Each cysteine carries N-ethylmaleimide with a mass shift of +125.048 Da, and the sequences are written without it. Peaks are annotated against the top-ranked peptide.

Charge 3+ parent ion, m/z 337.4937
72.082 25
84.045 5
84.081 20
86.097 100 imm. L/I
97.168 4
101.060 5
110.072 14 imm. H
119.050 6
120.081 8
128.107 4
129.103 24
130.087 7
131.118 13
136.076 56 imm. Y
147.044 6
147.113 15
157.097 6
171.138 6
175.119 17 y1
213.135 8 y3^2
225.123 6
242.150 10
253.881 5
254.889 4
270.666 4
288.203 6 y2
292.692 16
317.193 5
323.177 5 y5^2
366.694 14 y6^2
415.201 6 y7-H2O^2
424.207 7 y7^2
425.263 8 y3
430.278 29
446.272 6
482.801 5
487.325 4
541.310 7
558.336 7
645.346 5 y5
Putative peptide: YDSGYHLR
Posterior probability: 99%
Next best: -
Molecular formula: C45H63N13O14
Error: -2.4 ppm
Backbone bonds with an ion: 6 of 7
Protein: Zinc finger protein su(Hw) (su(Hw), P08970)
Species: Drosophila melanogaster
Measured neutral mass: 1009.459 Da

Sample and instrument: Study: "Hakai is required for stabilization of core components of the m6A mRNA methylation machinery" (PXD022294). Species: Drosophila melanogaster. Protease: trypsin. Measured on Q Exactive Plus (HCD).